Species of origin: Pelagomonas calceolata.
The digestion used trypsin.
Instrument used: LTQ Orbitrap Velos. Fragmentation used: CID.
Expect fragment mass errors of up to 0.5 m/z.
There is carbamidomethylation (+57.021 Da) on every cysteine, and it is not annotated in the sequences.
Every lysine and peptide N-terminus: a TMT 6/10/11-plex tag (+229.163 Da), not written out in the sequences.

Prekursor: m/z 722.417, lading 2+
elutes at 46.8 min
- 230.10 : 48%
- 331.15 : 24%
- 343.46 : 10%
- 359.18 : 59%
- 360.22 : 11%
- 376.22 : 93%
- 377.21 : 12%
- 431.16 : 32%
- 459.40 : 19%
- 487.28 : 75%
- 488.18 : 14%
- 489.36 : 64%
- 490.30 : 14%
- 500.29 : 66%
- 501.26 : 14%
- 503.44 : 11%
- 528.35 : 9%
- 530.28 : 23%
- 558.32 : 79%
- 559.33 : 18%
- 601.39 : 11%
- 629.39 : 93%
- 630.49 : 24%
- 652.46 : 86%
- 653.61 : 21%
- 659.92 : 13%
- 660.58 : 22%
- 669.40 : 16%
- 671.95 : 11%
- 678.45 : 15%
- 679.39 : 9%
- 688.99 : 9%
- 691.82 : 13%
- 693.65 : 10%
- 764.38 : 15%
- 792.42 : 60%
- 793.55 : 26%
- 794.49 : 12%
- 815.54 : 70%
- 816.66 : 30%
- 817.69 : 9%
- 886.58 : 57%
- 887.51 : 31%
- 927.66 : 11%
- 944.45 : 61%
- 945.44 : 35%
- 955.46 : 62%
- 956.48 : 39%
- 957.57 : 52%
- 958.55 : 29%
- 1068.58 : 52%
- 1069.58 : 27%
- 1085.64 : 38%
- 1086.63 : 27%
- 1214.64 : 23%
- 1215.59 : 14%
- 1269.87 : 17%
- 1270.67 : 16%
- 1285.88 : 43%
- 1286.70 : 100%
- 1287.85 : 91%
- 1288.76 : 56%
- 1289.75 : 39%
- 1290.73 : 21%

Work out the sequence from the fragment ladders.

Converting the precursor at m/z 722.417 (2+) to neutral mass gives 1442.819 Da.

y series read C-terminus first; origin at water plus a proton (19.018):
y1 376.22: +357.20 = K(+229.16)
y2 489.36: +113.14 = L/I
y3 652.46: +163.10 = Y
y4 815.54: +163.08 = Y
y5 886.58: +71.04 = A
y6 957.57: +70.99 = A
y7 1085.64: +128.07 = Q
Delta (MH+ - last y): 358.19 = E with the terminal +229.16

b series (read from the N-terminus; start 1.007, a proton):
b1 359.18: +358.17 = E with the terminal +229.16
b2 487.28: +128.10 = Q
b3 558.32: +71.04 = A
b4 629.39: +71.07 = A
b5 792.42: +163.03 = Y
b6 955.46: +163.04 = Y
b7 1068.58: +113.12 = L/I
Last b ion to MH+ minus water: 357.24 = K(+229.16)

Peptide: EQAAYYLK | calculated mass: 1442.818 Da. These steps cannot tell L from I.

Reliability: 99%
Assigned peaks: 331.15 = a1, 359.18 = b1, 360.22 = b1 isotope, 376.22 = y1, 377.21 = y1 isotope, 459.40 = a2, 487.28 = b2, 488.18 = b2 isotope, 489.36 = y2, 490.30 = y2 isotope, 530.28 = a3, 558.32 = b3, 559.33 = b3 isotope, 601.39 = a4, 629.39 = b4, 630.49 = b4 isotope, 652.46 = y3, 653.61 = y3 isotope, 764.38 = a5, 792.42 = b5, 793.55 = b5 isotope, 815.54 = y4, 816.66 = y4 isotope, 886.58 = y5, 887.51 = y5 isotope, 955.46 = b6, 956.48 = b6 isotope, 957.57 = y6, 958.55 = y6 isotope, 1068.58 = b7, 1069.58 = b7 isotope, 1085.64 = y7, 1086.63 = y7 isotope